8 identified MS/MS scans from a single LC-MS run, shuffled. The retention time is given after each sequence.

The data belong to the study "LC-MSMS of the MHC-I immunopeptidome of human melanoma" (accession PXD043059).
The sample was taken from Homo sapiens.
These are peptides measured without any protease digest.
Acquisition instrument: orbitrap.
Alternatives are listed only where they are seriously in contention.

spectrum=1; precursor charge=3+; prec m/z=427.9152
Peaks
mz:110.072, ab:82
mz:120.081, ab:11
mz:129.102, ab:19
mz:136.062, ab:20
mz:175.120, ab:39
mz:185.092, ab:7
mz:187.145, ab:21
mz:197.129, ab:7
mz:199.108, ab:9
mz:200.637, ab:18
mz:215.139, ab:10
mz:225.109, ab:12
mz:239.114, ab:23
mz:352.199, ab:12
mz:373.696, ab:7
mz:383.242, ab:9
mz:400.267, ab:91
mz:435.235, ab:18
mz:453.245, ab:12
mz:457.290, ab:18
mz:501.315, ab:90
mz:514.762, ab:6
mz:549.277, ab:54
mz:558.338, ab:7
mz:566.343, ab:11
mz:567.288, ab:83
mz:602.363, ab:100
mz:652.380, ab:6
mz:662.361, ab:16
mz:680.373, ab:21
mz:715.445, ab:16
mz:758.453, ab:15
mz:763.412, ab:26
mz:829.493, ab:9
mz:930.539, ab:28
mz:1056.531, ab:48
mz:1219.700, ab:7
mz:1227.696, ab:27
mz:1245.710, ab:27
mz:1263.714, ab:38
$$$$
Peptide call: HTITNLTTPKR
Conf.: high, 99%
Peak identities: 110.072 = immonium H, 175.120 = y1, 187.145 = TI-CO internal, 197.129 = TI-H2O internal, 199.108 = TP internal, 200.637 = y3++, 215.139 = TI internal, 239.114 = b2, 352.199 = b3, 383.242 = y3-NH3, 400.267 = y3, 435.235 = b4-H2O, 453.245 = b4, 501.315 = y4, 549.277 = b5-H2O, 567.288 = b5, 602.363 = y5, 652.380 = a6, 662.361 = b6-H2O, 680.373 = b6, 715.445 = y6, 763.412 = b7-H2O, 829.493 = y7, 930.539 = y8
tR = 30.0 min

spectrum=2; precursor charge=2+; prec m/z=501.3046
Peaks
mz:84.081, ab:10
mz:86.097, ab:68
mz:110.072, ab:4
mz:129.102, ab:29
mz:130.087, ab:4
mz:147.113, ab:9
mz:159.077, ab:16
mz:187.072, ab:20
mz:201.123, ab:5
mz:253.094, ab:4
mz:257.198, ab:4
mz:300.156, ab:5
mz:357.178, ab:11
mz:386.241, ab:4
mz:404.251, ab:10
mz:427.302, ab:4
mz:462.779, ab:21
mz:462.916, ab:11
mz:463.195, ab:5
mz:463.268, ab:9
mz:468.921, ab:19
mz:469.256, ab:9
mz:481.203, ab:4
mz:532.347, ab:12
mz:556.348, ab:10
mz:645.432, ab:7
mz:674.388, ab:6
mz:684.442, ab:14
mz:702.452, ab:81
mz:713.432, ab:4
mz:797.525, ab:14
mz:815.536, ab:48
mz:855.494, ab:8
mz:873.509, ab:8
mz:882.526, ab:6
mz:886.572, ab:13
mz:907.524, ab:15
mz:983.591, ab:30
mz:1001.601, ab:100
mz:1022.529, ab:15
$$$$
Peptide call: DAIGIKKEK
Conf.: high, 99%
Peak identities: 84.081 = immonium K-NH3, 86.097 = immonium L/I, 129.102 = y1-H2O, 130.087 = y1-NH3, 147.113 = y1, 159.077 = a2, 187.072 = b2, 257.198 = KK internal, 300.156 = b3, 357.178 = b4, 386.241 = y3-H2O, 404.251 = y3, 427.302 = GIKK internal, 532.347 = y4, 645.432 = y5, 684.442 = y6-H2O, 702.452 = y6, 797.525 = y7-H2O, 815.536 = y7, 855.494 = b8, 886.572 = y8, 1001.601 = precursor
tR = 20.2 min

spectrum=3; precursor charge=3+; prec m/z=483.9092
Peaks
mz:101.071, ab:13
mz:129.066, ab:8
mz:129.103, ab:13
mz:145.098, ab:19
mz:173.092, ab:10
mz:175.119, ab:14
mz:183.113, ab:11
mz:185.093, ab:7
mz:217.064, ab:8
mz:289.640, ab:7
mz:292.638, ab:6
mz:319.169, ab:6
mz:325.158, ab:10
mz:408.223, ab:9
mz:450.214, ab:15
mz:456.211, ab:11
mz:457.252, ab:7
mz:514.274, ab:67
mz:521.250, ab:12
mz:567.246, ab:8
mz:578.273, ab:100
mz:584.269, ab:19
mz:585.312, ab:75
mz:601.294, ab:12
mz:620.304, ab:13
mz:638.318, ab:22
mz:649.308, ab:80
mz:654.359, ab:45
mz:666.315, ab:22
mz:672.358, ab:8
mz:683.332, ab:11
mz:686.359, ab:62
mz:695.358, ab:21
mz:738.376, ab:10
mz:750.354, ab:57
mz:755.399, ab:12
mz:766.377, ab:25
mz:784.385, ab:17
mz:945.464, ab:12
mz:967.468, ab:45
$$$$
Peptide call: QTKDQVTAGAM[+15.9949]QR
Conf.: high, 99%
Peak identities: 101.071 = a1, 129.066 = AG internal, 145.098 = TA-CO internal, 173.092 = TA internal, 175.119 = y1, 289.640 = y5++, 292.638 = b5-NH3++, 325.158 = y6++, 450.214 = y3, 456.211 = b4-NH3, 457.252 = y4-CH4SO, 514.274 = y5-CH4SO, 521.250 = y4, 578.273 = y5, 584.269 = b5-NH3, 585.312 = y6-CH4SO, 601.294 = b5, 649.308 = y6, 683.332 = b6-NH3, 686.359 = y7-CH4SO, 750.354 = y7, 784.385 = b7-NH3
tR = 18.6 min

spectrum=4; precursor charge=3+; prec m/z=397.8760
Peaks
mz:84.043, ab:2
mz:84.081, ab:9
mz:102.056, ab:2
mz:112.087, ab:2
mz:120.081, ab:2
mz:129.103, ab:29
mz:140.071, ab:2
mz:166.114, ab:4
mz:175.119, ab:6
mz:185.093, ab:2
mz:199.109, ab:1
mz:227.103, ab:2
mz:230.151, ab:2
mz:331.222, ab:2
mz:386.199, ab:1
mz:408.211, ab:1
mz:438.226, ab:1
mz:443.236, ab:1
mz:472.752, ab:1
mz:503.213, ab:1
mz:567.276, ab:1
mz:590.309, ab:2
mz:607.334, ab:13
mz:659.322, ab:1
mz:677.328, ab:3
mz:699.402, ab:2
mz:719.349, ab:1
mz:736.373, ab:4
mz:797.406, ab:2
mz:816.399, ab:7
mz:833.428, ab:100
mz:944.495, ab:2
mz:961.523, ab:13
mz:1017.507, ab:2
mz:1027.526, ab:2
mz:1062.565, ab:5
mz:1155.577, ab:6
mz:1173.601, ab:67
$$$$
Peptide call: ETKPEFERR
Conf.: high, 99%
Peak identities: 84.081 = immonium K-NH3, 102.056 = a1, 112.087 = immonium R-NH3, 120.081 = immonium F, 166.114 = y2++, 175.119 = y1, 199.109 = PE-CO internal, 227.103 = PE internal, 230.151 = TK internal, 331.222 = y2, 408.211 = y6-H2O++, 443.236 = y3-NH3, 472.752 = y7-NH3++, 503.213 = PEFE internal, 567.276 = b5-H2O, 590.309 = y4-NH3, 607.334 = y4, 719.349 = y5-NH3, 736.373 = y5, 816.399 = y6-NH3, 833.428 = y6, 944.495 = y7-NH3, 961.523 = y7, 1017.507 = b8, 1062.565 = y8
tR = 21.4 min

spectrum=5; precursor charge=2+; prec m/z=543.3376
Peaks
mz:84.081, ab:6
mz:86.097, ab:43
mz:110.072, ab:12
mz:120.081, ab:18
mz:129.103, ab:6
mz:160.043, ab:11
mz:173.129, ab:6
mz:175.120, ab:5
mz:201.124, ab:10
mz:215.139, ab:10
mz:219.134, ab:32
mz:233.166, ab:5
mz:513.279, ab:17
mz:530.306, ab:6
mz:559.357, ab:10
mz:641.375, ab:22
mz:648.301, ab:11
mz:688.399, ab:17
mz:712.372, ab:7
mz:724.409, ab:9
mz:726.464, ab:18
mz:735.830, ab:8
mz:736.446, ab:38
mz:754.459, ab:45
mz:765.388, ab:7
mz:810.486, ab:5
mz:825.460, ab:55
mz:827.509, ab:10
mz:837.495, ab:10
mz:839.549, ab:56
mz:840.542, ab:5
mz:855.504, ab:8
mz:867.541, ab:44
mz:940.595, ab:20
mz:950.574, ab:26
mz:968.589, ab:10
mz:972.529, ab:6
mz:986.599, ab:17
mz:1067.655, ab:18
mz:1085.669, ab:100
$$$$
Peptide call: RIQDKLLTV
Conf.: high, 99%
Peak identities: 84.081 = immonium K-NH3, 86.097 = immonium L/I, 201.124 = y2-H2O, 219.134 = y2, 513.279 = b4, 641.375 = b5, 726.464 = a6, 736.446 = b6-H2O, 754.459 = b6, 839.549 = a7, 867.541 = b7, 940.595 = a8, 950.574 = b8-H2O, 968.589 = b8, 1085.669 = precursor
tR = 55.6 min

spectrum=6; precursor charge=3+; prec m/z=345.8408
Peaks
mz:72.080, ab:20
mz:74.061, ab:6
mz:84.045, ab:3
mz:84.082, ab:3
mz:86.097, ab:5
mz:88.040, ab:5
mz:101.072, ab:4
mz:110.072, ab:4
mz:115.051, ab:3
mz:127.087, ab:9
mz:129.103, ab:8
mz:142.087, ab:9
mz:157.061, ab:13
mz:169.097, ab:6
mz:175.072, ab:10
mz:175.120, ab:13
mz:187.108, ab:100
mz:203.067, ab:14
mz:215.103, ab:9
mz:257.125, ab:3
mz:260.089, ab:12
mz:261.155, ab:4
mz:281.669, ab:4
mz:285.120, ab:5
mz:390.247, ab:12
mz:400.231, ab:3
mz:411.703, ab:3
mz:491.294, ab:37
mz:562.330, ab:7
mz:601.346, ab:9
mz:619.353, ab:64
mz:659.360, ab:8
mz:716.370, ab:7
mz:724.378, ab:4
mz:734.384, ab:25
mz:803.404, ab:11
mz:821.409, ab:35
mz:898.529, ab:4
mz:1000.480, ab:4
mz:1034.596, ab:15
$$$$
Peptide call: DVSDGATSKR
Conf.: high, 99%
Peak identities: 72.080 = immonium V, 74.061 = immonium T, 84.082 = immonium K-NH3, 88.040 = a1, 175.072 = SD-CO internal, 175.120 = y1, 187.108 = a2, 203.067 = SD internal, 215.103 = b2, 260.089 = SDG internal, 281.669 = y5++, 390.247 = y3, 491.294 = y4, 562.330 = y5, 601.346 = y6-H2O, 619.353 = y6, 716.370 = y7-H2O, 734.384 = y7, 803.404 = y8-H2O, 821.409 = y8
tR = 14.8 min

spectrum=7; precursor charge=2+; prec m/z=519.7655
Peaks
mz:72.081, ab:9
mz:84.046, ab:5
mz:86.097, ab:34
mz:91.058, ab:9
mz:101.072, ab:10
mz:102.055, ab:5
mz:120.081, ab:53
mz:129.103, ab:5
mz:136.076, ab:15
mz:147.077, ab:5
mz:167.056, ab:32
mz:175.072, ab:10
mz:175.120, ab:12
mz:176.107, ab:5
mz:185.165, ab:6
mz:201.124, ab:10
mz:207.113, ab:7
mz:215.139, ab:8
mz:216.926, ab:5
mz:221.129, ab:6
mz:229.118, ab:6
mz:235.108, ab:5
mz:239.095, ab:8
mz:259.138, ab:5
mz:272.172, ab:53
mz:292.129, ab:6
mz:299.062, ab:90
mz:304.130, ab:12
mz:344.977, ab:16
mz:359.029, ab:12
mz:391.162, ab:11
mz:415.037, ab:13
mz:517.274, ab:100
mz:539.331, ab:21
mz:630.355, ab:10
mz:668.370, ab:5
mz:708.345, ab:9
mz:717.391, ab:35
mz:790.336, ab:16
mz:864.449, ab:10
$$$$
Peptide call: SSFSLPASSR
Conf.: high, 99%
Peak identities: 86.097 = immonium L/I, 120.081 = immonium F, 147.077 = a2, 175.072 = b2, 175.120 = y1, 201.124 = SL internal, 207.113 = SF-CO internal, 235.108 = SF internal, 259.138 = y5++, 304.130 = b3-H2O, 391.162 = b4-H2O, 517.274 = y5, 630.355 = y6, 717.391 = y7, 864.449 = y8
tR = 50.6 min

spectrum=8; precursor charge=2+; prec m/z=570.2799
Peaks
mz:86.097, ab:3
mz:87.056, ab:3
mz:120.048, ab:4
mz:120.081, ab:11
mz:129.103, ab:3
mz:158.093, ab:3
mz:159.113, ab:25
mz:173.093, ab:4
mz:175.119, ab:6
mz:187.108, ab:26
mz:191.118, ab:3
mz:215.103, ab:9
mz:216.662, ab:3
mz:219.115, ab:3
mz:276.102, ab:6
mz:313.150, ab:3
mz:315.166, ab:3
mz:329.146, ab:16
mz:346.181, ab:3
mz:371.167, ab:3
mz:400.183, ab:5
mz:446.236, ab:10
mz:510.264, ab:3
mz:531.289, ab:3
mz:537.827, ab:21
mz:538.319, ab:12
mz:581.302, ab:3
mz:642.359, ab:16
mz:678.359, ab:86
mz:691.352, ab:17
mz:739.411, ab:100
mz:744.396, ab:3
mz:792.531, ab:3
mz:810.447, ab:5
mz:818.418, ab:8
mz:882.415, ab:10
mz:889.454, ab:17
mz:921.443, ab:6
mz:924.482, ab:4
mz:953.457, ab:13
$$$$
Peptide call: SVAGM[+15.9949]PATSRF
Conf.: high, 99%
Peak identities: 120.081 = immonium F, 159.113 = a2, 187.108 = b2, 276.102 = AGM[+15.9949] internal, 315.166 = b4, 510.264 = y4, 581.302 = y5, 678.359 = y6, 818.418 = y8-CH4SO, 882.415 = y8, 889.454 = y9-CH4SO, 953.457 = y9
tR = 41.6 min